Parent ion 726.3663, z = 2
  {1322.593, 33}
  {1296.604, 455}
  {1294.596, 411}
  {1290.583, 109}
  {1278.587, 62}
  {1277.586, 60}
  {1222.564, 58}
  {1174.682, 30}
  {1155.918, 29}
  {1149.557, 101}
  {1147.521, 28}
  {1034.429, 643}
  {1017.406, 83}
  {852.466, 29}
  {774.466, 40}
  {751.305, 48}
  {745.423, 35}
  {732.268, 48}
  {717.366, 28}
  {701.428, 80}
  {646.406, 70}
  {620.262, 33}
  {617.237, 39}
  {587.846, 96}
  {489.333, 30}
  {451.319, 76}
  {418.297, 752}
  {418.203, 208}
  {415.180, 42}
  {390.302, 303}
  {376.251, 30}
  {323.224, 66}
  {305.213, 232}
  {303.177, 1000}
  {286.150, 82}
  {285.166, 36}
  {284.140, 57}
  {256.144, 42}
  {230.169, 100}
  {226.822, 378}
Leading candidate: (tmtpro)-LPWMSDDQR, 99%
Modifications: a TMTpro tag on the N-terminus; Chemical formula: C57[13C]7H99N15[15N]2O19S; Calculated mass: 1450.7199 Da; Share of listed intensity explained: 63%; Cleavages seen: 5 of 8; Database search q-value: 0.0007; Precursor neutral mass: 1450.718 Da; Order not shown by the fragments: P2-W3, S5-D6, Q8-R9
Fragment assignments: y2 (303.177) | y3 (418.203) | y5 (620.262) | y6 (751.305) | y8 (1034.429) | b1 (418.297) | b3 (701.428) | b7 (1149.557) | y2-18 (285.166) | y2-17 (286.150) | y8-17 (1017.406) | a1 (390.302) | parent-18^2+ (717.366) | int PW-28 (256.144) | int PW (284.140) | int PWM (415.180) | int PWMSD (617.237) | int PWMSDD (732.268) | intact tag (305.213)

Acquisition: Peptides were generated by digestion with trypsin. Analysis was carried out on Orbitrap Fusion Lumos.